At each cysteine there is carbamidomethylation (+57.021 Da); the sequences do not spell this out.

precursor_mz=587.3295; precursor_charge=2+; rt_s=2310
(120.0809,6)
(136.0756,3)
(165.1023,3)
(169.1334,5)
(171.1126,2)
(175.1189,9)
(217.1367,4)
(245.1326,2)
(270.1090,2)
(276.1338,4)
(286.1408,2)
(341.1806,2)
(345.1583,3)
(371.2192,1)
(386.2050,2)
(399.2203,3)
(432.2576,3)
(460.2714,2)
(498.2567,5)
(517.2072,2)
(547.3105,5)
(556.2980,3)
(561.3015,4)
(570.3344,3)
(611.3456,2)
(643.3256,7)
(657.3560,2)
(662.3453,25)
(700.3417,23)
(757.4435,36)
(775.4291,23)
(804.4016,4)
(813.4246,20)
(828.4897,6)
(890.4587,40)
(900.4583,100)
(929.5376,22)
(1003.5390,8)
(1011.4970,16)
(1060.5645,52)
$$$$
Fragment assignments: 171.1126 = b2+; 175.1189 = y1+; 286.1408 = internal GLD; 399.2203 = b4+; 432.2576 = y4+; 561.3015 = y5+; 662.3453 = y6+; 775.4291 = y7+; 890.4587 = y8+; 900.4583 = b9+; 1003.5390 = y9+; 1060.5645 = y10+
Possible peptides:
* IGLDLTESAVR - 99%
Formula: C50H88N14O18 | Calculated mass: 1172.6401 Da | Intensity explained: 58% | Backbone bonds with an ion: 9 of 10 | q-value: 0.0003 | Protein's organism: Chlamydomonas reinhardtii | Measured neutral mass: 1172.644 Da | Order taken from the database: S8-A9

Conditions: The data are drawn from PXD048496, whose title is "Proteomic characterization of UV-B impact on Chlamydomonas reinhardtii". Derived from Chlamydomonas reinhardtii. Recorded for this sample: material: cells, membrane-enriched pellet; treatment: UV-B; time: 16 h; medium: High Salt Medium. The protease here was trypsin. The mass spectrometer was Q Exactive HF.